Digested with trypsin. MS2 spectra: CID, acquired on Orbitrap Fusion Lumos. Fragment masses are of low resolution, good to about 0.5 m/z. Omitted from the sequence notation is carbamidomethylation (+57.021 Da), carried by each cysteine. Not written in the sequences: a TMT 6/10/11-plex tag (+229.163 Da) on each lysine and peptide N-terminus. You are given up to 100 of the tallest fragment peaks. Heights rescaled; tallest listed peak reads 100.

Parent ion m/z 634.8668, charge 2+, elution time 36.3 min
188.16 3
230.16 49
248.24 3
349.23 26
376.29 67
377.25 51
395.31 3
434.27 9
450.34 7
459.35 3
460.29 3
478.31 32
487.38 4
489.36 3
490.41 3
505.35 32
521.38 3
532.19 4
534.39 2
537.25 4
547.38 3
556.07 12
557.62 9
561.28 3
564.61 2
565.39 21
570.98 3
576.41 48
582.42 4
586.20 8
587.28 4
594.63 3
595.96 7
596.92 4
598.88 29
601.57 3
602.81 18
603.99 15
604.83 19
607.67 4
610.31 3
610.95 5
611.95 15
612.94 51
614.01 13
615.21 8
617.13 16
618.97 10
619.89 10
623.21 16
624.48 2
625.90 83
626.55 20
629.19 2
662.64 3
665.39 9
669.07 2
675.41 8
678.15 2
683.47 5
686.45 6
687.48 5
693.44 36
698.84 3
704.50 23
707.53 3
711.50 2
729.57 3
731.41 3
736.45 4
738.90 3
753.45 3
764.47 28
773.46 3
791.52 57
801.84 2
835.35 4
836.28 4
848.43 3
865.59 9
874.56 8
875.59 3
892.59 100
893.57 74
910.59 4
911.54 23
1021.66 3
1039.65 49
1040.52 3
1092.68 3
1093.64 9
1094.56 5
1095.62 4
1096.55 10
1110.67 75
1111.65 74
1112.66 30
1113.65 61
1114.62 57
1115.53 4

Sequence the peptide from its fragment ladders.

Precursor record: m/z 634.8668 | charge 2+ | neutral mass 1267.719 Da.

y-ion series, C-terminus onward, starting at 19.018 (water plus a proton):
y1 376.29: +357.27 = K(+229.16)
y2 505.35: +129.06 = E
y3 576.41: +71.06 = A
y4 704.50: +128.09 = Q
y5 791.52: +87.02 = S
y6 892.59: +101.07 = T
MH+ - last y ion: 376.14 = F with the terminal +229.16

From the N-terminus, the b series, with one proton (1.007) as its origin:
b2 478.31: +477.30 = a gap that fits F + T, or M(+15.99) + T, after taking off the terminal +229.16 (order open)
b3 565.39: +87.08 = S
b4 693.44: +128.05 = Q
b5 764.47: +71.03 = A
The whole peptide (MH+ - H2O) lies 486.25 above the last b ion, matching a gap that fits E + K(+229.16) (order open)

The peptide that matches is FTSQAEK, with a calculated mass of 1267.718 Da.

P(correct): 99%
Labelled peaks: {"892.59": "y6", "625.90": "parent-H2O^2", "376.29": "y1", "791.52": "y5", "576.41": "y3", "693.44": "b4", "478.31": "b2", "505.35": "y2", "764.47": "b5", "349.23": "a1", "704.50": "y4", "565.39": "b3", "665.39": "a4", "874.56": "y6-H2O", "675.41": "b4-H2O", "450.34": "a2", "686.45": "y4-H2O", "487.38": "y2-H2O", "736.45": "a5", "773.46": "y5-H2O", "547.38": "b3-H2O"}